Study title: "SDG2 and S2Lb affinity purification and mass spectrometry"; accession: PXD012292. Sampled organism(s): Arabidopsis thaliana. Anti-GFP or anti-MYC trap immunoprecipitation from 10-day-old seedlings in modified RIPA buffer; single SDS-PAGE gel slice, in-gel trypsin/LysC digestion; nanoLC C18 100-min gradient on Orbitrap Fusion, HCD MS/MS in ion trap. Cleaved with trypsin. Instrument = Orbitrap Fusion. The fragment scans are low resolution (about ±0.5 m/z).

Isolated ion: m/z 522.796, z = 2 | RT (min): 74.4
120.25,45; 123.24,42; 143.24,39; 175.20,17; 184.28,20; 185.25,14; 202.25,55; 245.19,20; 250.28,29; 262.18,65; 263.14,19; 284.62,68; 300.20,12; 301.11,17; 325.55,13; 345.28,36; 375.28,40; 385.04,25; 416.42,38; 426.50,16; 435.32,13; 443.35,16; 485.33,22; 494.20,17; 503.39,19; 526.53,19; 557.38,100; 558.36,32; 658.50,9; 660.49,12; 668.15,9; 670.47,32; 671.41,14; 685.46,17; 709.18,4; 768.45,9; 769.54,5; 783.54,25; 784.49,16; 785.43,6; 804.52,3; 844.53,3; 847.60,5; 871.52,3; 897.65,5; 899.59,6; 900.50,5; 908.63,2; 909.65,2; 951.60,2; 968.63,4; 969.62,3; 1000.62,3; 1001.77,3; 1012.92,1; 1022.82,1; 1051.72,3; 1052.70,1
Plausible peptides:
1. FNLLPDLGR (prob. 0.99)
Monoisotopic mass: 1043.5764 Da | Explained intensity: 39% | Backbone bonds with an ion: 6 of 8 | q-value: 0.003 | Neutral mass: 1043.577 Da | Order not fixed by the main ion series: P5-D6, L7-G8
Peaks accounted for: 175.20 -> y1+, 345.28 -> y3+, 557.38 -> y5+, 670.47 -> y6+, 783.54 -> y7+, 897.65 -> y8+, 262.18 -> b2+, 375.28 -> b3+, 443.35 -> y4-NH3+, 245.19 -> b2-NH3+, 558.36 -> y5+ 13C, 671.41 -> y6+ 13C, 784.49 -> y7+ 13C